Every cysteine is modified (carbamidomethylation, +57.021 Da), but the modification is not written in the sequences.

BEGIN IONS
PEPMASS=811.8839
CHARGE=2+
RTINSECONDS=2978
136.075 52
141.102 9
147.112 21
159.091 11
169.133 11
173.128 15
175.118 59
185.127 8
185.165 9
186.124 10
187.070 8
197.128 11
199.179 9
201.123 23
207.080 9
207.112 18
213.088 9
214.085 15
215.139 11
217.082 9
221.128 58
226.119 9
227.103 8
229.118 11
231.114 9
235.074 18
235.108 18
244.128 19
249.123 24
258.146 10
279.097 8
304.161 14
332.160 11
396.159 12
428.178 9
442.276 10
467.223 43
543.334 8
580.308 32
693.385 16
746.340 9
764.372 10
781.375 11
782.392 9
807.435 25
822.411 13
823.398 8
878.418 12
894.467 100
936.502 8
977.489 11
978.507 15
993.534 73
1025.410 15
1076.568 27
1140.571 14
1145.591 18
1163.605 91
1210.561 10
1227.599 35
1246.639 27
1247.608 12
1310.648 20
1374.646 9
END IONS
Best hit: TFM(ox)SM(ox)VSNLLYER, probability 0.99
PTMs: oxidation on M3 and oxidation on M5
Chemical formula: C70H111N17O23S2
Theoretical neutral mass: 1621.7480 Da
Precursor error: +3.2 ppm
Cleavages seen: 11 of 12
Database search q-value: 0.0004
Stretches of unproven order: T1-F2
Peaks accounted for: Imm-Y at 136.08, y1 at 175.12, int(M(ox)S-CO) at 207.08, a2 at 221.13, b2-H2O at 231.11, int(M(ox)S) at 235.07, b2 at 249.12, y2 at 304.16, b3-CH4SO at 332.16, b3 at 396.16, y3 at 467.22, y4 at 580.31, y5 at 693.39, y6 at 807.44, y7 at 894.47, y8 at 993.53, y9-CH4SO at 1076.57, y9 at 1140.57, y10-CH4SO at 1163.61, y10 at 1227.60, y11 at 1374.65

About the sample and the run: Digested with trypsin. These spectra were measured on Orbitrap Fusion Lumos.